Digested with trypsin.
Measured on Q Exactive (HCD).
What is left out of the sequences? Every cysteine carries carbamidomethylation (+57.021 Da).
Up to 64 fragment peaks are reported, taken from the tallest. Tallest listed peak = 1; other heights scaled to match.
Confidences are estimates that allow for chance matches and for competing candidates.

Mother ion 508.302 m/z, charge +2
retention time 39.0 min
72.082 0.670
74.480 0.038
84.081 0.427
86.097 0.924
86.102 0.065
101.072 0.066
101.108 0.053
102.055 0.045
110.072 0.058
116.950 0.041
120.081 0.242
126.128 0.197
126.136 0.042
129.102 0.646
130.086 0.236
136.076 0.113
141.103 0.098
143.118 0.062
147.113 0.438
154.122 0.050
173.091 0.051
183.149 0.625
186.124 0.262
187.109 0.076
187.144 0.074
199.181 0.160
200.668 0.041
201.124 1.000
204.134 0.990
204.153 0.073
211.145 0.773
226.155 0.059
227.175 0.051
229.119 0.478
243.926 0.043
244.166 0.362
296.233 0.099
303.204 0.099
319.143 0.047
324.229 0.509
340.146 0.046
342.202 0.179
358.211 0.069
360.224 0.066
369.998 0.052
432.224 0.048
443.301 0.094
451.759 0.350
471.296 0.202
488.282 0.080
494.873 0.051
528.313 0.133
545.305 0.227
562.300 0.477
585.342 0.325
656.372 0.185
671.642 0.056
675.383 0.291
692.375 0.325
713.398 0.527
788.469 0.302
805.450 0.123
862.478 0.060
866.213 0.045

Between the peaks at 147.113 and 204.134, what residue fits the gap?
Observed difference: 57.021. Matching residue: glycine (G). Residue mass: 57.021.

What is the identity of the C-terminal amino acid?
That is lysine (K).

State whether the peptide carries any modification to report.
No.

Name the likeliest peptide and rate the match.
#1 IPFGIGQVGK (confidence 95%)

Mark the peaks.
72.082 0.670 immonium V
74.480 0.038 ?
84.081 0.427 immonium K-NH3
86.097 0.924 immonium L/I
86.102 0.065 ?
101.072 0.066 immonium Q
101.108 0.053 immonium K
102.055 0.045 ?
110.072 0.058 ?
116.950 0.041 ?
120.081 0.242 immonium F
126.128 0.197 ?
126.136 0.042 ?
129.102 0.646 y1-H2O
130.086 0.236 y1-NH3
136.076 0.113 ?
141.103 0.098 ?
143.118 0.062 ?
147.113 0.438 y1
154.122 0.050 ?
173.091 0.051 ?
183.149 0.625 a2
186.124 0.262 y2-H2O
187.109 0.076 y2-NH3
187.144 0.074 ?
199.181 0.160 ?
200.668 0.041 ?
201.124 1.000 ?
204.134 0.990 y2
204.153 0.073 ?
211.145 0.773 b2
226.155 0.059 ?
227.175 0.051 ?
229.119 0.478 ?
243.926 0.043 ?
244.166 0.362 ?
296.233 0.099 ?
303.204 0.099 y3
319.143 0.047 ?
324.229 0.509 ?
340.146 0.046 ?
342.202 0.179 ?
358.211 0.069 b3
360.224 0.066 ?
369.998 0.052 ?
432.224 0.048 ?
443.301 0.094 ?
451.759 0.350 y9^2+
471.296 0.202 ?
488.282 0.080 y5
494.873 0.051 ?
528.313 0.133 b5
545.305 0.227 ?
562.300 0.477 ?
585.342 0.325 b6
656.372 0.185 ?
671.642 0.056 ?
675.383 0.291 ?
692.375 0.325 ?
713.398 0.527 b7
788.469 0.302 ?
805.450 0.123 y8
862.478 0.060 ?
866.213 0.045 ?

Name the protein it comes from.
Glycine--tRNA ligase (glyS, B0MGI0, Anaerostipes caccae), residues 195 to 204.

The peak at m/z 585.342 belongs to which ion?
At m/z 585.342: b6, corresponding to the first 6 residues (IPFGIG), charge 1+.